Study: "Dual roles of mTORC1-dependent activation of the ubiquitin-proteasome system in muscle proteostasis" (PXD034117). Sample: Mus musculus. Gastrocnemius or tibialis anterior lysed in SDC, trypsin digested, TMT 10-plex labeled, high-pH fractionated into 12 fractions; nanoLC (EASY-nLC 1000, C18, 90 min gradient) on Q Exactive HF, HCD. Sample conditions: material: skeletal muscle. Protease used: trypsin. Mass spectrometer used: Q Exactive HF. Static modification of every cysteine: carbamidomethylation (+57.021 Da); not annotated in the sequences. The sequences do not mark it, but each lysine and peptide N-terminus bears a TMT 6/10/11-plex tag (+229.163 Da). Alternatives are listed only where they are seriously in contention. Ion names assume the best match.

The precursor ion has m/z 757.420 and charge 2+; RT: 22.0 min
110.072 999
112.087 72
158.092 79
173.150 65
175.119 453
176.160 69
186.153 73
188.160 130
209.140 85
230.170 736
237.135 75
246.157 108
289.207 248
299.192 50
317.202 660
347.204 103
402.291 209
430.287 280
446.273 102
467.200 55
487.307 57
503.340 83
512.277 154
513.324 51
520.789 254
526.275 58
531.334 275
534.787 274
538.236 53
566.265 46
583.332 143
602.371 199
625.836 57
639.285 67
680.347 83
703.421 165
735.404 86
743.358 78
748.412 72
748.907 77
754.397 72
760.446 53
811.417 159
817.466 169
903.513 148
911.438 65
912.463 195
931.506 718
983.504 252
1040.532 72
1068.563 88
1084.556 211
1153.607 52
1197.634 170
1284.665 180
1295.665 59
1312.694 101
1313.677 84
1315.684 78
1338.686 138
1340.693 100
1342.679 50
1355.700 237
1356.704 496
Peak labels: 175.119 -> y1 +R; 246.157 -> y2 +A; 347.204 -> y3 +T; 446.273 -> y4 +V; 583.332 -> y5 +H; 754.397 -> y7 +GN; 811.417 -> y8 +G; 912.463 -> y9 +T; 983.504 -> y10 +A; 1084.556 -> y11 +T; 1197.634 -> y12 +L; 317.202 -> b1 +S; 430.287 -> b2 +L; 531.334 -> b3 +T; 602.371 -> b4 +A; 703.421 -> b5 +T; 760.446 -> b6 +G; 817.466 -> b7 +G; 931.506 -> b8 +N; 1068.563 -> b9 +H; 534.787 -> b9^2; 158.092 -> y1-NH3; 680.347 -> y6-NH3; 513.324 -> b3-H2O; 526.275 -> b9-NH3^2; 625.836 -> b11-H2O^2; 289.207 -> a1; 402.291 -> a2; 503.340 -> a3; 903.513 -> a8; 748.412 -> parent-H2O^2; 748.907 -> parent-NH3^2; 209.140 -> int. HV-CO; 237.135 -> int. HV; 110.072 -> imm(H); 112.087 -> imm(R-NH3); 230.170 -> tag ion
Proposed peptide: SLTATGGNHVTAR (99%)
Mods: only the fixed ones
Molecular formula: C60[13C]4H109N20[15N]O21
Intensity explained: 73%
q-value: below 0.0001
Observed mass: 1512.825 Da